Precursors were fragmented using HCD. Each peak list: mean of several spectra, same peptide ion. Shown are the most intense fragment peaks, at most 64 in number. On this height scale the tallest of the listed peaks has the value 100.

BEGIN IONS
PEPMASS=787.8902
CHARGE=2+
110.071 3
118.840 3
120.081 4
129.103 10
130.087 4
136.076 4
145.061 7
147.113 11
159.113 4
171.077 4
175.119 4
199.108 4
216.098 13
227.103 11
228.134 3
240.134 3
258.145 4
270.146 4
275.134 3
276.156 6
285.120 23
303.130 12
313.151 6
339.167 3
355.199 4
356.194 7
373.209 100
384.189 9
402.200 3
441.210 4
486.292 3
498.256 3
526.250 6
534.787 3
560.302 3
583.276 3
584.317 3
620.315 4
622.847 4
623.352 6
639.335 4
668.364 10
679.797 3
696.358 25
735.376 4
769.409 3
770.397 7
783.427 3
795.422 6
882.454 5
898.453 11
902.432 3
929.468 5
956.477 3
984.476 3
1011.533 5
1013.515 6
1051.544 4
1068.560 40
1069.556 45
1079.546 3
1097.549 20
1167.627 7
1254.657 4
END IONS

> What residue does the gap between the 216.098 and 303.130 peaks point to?
A residue mass of 87.032, that of serine (S), matches the observed gap of 87.032.

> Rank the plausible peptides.
SGASVGIDDM(cam)VIPEK (prob. 0.85); or SGASVGID(cam)DMVIPEK (prob. 0.05); or SGASVGIDD(cam)MVIPEK (prob. 0.05)

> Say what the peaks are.
y1-H2O	129.103
y1-NH3	130.087
b2	145.061
y1	147.113
b3	216.098
y2-H2O	258.145
a4	275.134
y2	276.156
b4-H2O	285.120
b4	303.130
y3-H2O	355.199
y3	373.209
b5-H2O	384.189
b5	402.200
b6-H2O	441.210
y4	486.292
y14-H2O(2+)	735.376

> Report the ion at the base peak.
The m/z 373.209 peak is y3, meaning the last 3 residues (PEK), charge 1+.

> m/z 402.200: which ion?
Assignment for m/z 402.200: b5, i.e. the first 5 residues (SGASV), charge 1+.

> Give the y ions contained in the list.
y1, y2, y3 and y4.